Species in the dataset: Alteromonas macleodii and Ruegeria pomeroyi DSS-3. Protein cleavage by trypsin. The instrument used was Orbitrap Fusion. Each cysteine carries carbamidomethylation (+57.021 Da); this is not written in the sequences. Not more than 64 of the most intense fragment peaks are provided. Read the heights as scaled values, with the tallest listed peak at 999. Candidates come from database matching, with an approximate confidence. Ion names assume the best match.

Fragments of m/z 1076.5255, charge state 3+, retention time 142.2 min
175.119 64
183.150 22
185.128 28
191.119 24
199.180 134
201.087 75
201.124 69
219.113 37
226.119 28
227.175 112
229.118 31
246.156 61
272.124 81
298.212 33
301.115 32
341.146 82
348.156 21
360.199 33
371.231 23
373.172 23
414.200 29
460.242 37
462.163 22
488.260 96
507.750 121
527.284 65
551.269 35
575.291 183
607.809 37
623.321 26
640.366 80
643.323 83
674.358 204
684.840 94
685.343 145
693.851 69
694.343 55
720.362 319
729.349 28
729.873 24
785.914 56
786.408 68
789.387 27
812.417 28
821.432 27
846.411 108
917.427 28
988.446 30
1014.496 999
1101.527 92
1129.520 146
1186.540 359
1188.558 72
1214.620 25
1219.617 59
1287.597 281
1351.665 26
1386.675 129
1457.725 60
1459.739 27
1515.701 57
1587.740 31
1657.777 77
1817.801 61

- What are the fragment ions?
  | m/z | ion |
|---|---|
| 175.119 | y1 +R |
| 246.156 | y2 +A |
| 360.199 | y3 +N |
| 488.260 | y5 +GA |
| 575.291 | y6 +S |
| 674.358 | y7 +V |
| 789.387 | y8 +D |
| 846.411 | y9 +G |
| 917.427 | y10 +A |
| 1014.496 | y11 +P |
| 507.750 | y11^2 |
| 1129.520 | y12 +D |
| 1186.540 | y13 +G |
| 1287.597 | y14 +T |
| 1515.701 | y16 +EV |
| 1657.777 | y18 +AA |
| 227.175 | b2 +LI |
| 298.212 | b3 +A |
| 527.284 | b5 +ND |
| 640.366 | b6 +I |
| 1101.527 | b10 |
| 1214.620 | b11 +I |
| 1386.675 | b13 +AT |
| 1457.725 | b14 +A |
| 684.840 | y15-H2O^2 |
| 199.180 | a2 |
| 185.128 | int. IA |
| 201.087 | int. AE |
| 201.124 | int. IS |
| 226.119 | int. PAG |
| 229.118 | int. DI |
| 272.124 | int. AAE |
| 301.115 | int. AND |
| 341.146 | int. GDPA |
| 373.172 | int. VTGD |
| 414.200 | int. IAND |
| 462.163 | int. SMNE |
| 685.343 | y15-H2O^2+i |

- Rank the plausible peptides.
  LIANDISMNEIATAIAAEVTGDPAGDVSGANAR
Estimated probability: 90%